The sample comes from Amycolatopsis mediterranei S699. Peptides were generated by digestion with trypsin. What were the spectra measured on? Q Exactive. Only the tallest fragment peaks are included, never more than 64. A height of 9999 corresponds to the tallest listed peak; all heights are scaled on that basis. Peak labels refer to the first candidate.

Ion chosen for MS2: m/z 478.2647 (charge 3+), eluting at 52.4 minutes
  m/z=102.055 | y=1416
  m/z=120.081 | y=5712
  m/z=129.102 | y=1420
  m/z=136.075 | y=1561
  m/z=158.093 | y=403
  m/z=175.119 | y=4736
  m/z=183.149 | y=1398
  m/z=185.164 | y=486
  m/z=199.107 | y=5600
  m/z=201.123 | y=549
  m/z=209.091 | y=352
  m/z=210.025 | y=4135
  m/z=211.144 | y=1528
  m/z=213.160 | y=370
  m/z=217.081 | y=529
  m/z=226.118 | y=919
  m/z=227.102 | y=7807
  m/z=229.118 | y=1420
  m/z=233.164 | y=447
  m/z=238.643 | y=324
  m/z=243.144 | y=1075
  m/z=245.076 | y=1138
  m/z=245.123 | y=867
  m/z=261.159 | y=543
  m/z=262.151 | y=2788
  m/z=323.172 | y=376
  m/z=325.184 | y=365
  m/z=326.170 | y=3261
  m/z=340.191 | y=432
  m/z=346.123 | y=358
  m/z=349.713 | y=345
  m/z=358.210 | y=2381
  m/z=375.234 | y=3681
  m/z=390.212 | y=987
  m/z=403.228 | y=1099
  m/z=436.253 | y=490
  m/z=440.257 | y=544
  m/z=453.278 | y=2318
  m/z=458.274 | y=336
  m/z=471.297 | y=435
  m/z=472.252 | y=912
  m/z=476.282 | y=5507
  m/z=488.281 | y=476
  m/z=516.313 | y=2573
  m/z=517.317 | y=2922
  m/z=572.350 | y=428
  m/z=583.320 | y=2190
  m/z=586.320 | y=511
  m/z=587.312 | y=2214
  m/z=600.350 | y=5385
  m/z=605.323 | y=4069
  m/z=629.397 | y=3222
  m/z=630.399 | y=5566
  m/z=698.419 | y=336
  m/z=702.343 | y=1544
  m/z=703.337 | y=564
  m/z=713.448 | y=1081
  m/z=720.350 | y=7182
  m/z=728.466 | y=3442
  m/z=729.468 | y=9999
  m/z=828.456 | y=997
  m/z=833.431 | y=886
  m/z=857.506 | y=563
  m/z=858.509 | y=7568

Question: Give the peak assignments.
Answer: y1 +R = 175.119, y2 +S = 262.151, y3 +L = 375.234, y4 +T = 476.282, y4^2 = 238.643, y5 +E = 605.323, y6 +D = 720.350, y7 +L = 833.431, b2 +KN = 243.144, b4 +PL = 453.278, b5 +F = 600.350, b7 +LD = 828.456, b10^2 +ETL = 586.320, y1-17 = 158.093, y2-17 = 245.123, y3-17 = 358.210, y4-18 = 458.274, y5-18 = 587.312, y6-18 = 702.343, b2-17 = 226.118, b3-17 = 323.172, b4-17 = 436.253, b5-17 = 583.320, a5 = 572.350, internal PL-28 = 183.149, internal LS = 201.123, internal PL = 211.144, internal DE-28 = 217.081, internal LD = 229.118, internal LF-28 = 233.164, internal DE = 245.076, internal LF = 261.159, internal NPL = 325.184, internal DET = 346.123, internal PLFL = 471.297, internal NPLF = 472.252, imm(E) = 102.055, imm(F) = 120.081

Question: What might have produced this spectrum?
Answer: KNPLFLDETLSR
Estimated confidence: near certain

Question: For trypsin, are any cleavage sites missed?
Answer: 1, after K1.

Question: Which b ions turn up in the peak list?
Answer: b2, b4, b5, b7 and b10.